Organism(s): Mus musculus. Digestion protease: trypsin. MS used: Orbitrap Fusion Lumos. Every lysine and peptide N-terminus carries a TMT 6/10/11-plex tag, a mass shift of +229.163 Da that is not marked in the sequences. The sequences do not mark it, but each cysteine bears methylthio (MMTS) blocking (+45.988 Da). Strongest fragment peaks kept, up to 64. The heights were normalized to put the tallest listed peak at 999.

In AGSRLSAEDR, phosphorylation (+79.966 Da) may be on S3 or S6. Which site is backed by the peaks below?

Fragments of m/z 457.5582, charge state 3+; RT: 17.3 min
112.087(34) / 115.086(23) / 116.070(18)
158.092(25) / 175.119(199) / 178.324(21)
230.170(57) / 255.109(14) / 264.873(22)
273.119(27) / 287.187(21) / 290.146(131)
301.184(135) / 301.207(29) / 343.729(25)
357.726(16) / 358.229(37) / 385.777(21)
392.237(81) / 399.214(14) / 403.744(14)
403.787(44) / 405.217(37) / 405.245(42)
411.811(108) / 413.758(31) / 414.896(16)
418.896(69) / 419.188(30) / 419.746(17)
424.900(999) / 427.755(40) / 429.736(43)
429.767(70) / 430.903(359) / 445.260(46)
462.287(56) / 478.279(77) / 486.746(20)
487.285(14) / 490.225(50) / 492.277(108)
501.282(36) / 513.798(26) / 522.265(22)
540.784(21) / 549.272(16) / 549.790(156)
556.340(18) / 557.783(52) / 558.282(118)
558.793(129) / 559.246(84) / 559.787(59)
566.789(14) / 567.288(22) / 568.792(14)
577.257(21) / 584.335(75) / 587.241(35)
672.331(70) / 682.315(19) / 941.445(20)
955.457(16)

It sits on S6: AGSRLS[Phospho]AEDR. b4++ at 301.184, b5++ at 357.726 and b3 at 445.260 can be matched with the modification on S6, but not with it on S3.

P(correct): 99%
Peak assignments: 112.09 Imm-R-NH3 | 158.09 y1-NH3 | 175.12 y1 | 230.17 cleaved tag | 273.12 y2-NH3 | 290.15 y2 | 301.18 b4++ | 301.21 b1 | 357.73 b5++ | 358.23 b2 | 392.24 b6-H3PO4++ | 419.19 y3 | 424.90 precursor-H3PO4+++ | 427.76 b7-H3PO4++ | 445.26 b3 | 486.75 y9-H3PO4++ | 490.23 y4 | 492.28 b8-H3PO4++ | 549.79 b9-H3PO4++ | 559.25 y5-H3PO4 | 584.34 b4-NH3 | 672.33 y6-H3PO4